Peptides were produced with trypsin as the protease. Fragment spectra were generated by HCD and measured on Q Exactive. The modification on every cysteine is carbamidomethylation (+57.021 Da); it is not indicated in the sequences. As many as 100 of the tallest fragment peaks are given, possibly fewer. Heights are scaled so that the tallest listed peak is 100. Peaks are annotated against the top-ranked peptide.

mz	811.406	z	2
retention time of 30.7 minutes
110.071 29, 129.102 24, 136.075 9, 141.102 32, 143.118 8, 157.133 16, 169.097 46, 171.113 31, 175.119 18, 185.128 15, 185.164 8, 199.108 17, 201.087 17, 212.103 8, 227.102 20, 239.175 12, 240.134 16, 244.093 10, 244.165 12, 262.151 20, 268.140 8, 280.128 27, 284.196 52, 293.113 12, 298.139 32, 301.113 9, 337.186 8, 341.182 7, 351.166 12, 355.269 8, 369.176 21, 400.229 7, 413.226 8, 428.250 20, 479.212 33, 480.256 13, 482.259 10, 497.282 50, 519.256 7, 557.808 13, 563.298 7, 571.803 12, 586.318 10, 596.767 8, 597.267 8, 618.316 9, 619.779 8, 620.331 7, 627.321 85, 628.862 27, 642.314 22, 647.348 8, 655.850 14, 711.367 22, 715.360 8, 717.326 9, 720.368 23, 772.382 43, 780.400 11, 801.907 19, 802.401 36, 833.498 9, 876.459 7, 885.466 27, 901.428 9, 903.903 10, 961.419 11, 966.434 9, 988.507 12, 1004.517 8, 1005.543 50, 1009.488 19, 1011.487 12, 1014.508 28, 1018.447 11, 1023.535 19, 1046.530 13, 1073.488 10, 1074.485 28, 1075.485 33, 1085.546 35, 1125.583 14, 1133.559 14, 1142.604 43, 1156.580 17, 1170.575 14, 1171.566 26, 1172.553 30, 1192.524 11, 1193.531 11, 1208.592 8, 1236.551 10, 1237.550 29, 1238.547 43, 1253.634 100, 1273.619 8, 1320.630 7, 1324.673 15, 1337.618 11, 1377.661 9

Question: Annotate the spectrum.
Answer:
* 244.17 = y2 +PK
* 428.25 = y4 +PS
* 586.32 = y6 +SA
* 715.36 = y7 +E
* 772.38 = y8 +G
* 885.47 = y9 +L
* 1014.51 = y10 +E
* 1085.55 = y11 +A
* 1156.58 = y12 +A
* 1253.63 = y13 +P
* 627.32 = y13++
* 1324.67 = y14 +A
* 711.37 = y15++ +P
* 201.09 = b2 +EA
* 298.14 = b3 +P
* 369.18 = b4 +A
* 129.10 = y1-H2O
* 482.26 = y5-NH3
* 618.32 = y13-H2O++
* 280.13 = b3-H2O
* 351.17 = b4-H2O
* 519.26 = b6-H2O
* 341.18 = a4
* 802.40 = prec-H2O++
* 240.13 = APA internal
* 337.19 = APAP internal

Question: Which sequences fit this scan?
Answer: EAPAPAAELGESAPSPK
Conf.: 99%

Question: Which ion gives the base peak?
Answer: The ion y13 gives the peak at m/z 1253.634; it corresponds to the last 13 residues (PAAELGESAPSPK), charge 1+.